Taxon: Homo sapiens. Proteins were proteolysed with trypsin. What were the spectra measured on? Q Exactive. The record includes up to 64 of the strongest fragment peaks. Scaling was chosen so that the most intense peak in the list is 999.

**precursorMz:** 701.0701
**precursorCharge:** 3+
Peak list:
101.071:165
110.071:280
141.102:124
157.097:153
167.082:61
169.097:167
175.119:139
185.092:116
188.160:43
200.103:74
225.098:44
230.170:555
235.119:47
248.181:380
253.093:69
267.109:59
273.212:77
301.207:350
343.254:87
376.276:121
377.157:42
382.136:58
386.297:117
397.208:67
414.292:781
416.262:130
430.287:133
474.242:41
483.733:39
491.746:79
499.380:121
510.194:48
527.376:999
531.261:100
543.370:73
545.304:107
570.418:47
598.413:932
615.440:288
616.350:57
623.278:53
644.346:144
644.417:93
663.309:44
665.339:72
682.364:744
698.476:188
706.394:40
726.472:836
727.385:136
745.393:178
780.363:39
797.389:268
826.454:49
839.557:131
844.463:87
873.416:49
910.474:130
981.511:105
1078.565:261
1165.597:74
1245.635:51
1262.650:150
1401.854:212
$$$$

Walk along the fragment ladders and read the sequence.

The precursor at m/z 701.0701, charge 3+, has a neutral mass of 2100.188 Da.

y series, reading in from the C-terminus, initial value water plus a proton (19.018):
y1 175.119: +156.101 = R
y3 416.262: +241.143 = perhaps L/I + Q (order unknown)
y4 545.304: +129.042 = E
y5 682.364: +137.060 = H
y6 797.389: +115.025 = D
y7 910.474: +113.085 = L/I
y8 981.511: +71.037 = A
y9 1078.565: +97.054 = P
y10 1165.597: +87.032 = S
y11 1262.650: +97.053 = P
Spacing between the final y ion and MH+: 838.55 = an unresolved gap

b ladder as read from the N-terminus, with a proton (1.007) as the base:
b1 301.207: +300.200 = A with the terminal +229.16
b2 414.292: +113.085 = L/I
b3 527.376: +113.084 = L/I
b4 598.413: +71.037 = A
b5 726.472: +128.059 = Q
b6 839.557: +113.085 = L/I

Together the steps give [TMT6plex]-ALLAQLPSPALDHE[241.143]R, with each open stretch written as its mass. Leu and Ile weigh the same, so both are written L.

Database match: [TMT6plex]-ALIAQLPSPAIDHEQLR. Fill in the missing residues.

Gap 241.143 -> QL (241.143)
Whole peptide: calculated 2100.189 Da, measured 2100.188.

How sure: 0.99
Assignments:
175.119  y(1)
416.262  y(3)
545.304  y(4)
682.364  y(5)
797.389  y(6)
910.474  y(7)
981.511  y(8)
1078.565  y(9)
1165.597  y(10)
1262.650  y(11)
844.463  y(15)++
301.207  b(1)
414.292  b(2)
527.376  b(3)
598.413  b(4)
726.472  b(5)
839.557  b(6)
665.339  y(5)-NH3
780.363  y(6)-NH3
273.212  a(1)
386.297  a(2)
499.380  a(3)
570.418  a(4)
698.476  a(5)
141.102  internal-PA-CO
157.097  internal-PS-CO
167.082  internal-PS-H2O
169.097  internal-PA
185.092  internal-PS
200.103  internal-AQ
225.098  internal-DH-CO
253.093  internal-DH
267.109  internal-HE
382.136  internal-DHE
397.208  internal-PAID
510.194  internal-DHEQ
663.309  internal-PAIDHE
101.071  Imm-Q
110.071  Imm-H
230.170  tag ion